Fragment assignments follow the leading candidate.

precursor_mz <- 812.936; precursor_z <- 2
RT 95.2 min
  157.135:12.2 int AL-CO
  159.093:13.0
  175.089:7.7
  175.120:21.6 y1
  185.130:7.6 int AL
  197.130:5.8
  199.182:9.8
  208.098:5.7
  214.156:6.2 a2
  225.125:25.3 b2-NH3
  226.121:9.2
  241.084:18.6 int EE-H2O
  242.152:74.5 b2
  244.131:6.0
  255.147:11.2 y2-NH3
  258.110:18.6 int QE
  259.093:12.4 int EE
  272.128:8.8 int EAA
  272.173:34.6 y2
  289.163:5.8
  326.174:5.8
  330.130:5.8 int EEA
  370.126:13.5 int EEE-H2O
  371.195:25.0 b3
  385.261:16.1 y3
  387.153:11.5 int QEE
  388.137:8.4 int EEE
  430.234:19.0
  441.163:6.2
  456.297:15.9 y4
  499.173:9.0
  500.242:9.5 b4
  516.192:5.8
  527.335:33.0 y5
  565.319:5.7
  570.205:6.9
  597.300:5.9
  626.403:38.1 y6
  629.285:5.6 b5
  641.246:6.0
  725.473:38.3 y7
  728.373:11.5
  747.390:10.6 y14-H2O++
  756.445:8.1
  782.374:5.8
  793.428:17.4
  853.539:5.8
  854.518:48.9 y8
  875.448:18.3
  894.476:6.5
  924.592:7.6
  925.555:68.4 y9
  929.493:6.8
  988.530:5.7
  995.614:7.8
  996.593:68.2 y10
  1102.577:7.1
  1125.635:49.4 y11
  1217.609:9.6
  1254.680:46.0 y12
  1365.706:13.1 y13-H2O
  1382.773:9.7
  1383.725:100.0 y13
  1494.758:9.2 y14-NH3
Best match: IQEEEAAQ[Deamidated]VVAALPR [near certain]
Chemical formula: C70H117N19O25
Explained intensity: 77%
Backbone bonds with an ion: 13 of 14
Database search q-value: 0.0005
Protein: Vitellogenin (A0A8R2M827)
Location: 526-540
Taxon: Bombyx mori

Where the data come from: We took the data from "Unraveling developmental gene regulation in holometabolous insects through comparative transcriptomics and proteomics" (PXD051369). The analysed material came from Bombyx mori. Sample details: material: whole animal; time: egg, freshly laid (white); stage: egg. Proteins were proteolysed with trypsin. Spectra were recorded on Orbitrap Exploris 480 using HCD fragmentation.